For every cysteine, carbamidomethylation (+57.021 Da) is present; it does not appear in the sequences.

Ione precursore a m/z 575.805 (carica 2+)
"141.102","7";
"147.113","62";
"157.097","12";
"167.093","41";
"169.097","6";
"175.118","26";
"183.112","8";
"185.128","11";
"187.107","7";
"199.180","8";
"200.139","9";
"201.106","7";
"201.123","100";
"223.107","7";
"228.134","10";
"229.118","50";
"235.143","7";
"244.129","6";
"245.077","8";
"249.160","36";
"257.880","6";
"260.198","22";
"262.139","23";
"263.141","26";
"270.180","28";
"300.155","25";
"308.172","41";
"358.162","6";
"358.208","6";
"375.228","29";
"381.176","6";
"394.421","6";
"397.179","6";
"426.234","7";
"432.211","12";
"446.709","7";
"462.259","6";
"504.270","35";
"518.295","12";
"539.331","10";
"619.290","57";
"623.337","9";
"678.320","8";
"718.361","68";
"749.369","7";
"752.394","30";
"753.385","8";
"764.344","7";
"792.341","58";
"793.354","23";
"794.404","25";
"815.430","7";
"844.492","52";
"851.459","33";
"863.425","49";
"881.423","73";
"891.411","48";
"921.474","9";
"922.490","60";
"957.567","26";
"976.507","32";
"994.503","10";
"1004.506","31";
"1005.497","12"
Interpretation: GVIYVDEIDK
Certainty: 0.99
PTMs: none
Chemical formula: C52H83N11O18
Share of listed intensity explained: 36%
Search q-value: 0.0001
Species: Bdellovibrio bacteriovorus
Order taken from the database: G1-V2
Assigned peaks:
881.423,y7
718.361,y6
147.113,y1
619.290,y5
863.425,y7-18
504.270,y4
976.507,y8-18
1004.506,b9
375.228,y3
270.180,b3
262.139,y2
432.211,y7-18^2
157.097,b2
994.503,y8
244.129,y2-18
358.162,internal DEI

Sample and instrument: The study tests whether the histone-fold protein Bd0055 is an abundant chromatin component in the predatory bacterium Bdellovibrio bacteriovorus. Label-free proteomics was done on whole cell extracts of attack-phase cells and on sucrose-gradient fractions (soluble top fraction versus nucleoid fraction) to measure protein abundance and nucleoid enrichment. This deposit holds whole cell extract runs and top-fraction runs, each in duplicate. Sample conditions: organism: Bdellovibrio bacteriovorus; material: cells; extract: whole cell extract; method: Q Exactive, HCD, 120 min gradient. Enzymatic digestion was performed using trypsin. The technique used to fragment the peptides was HCD.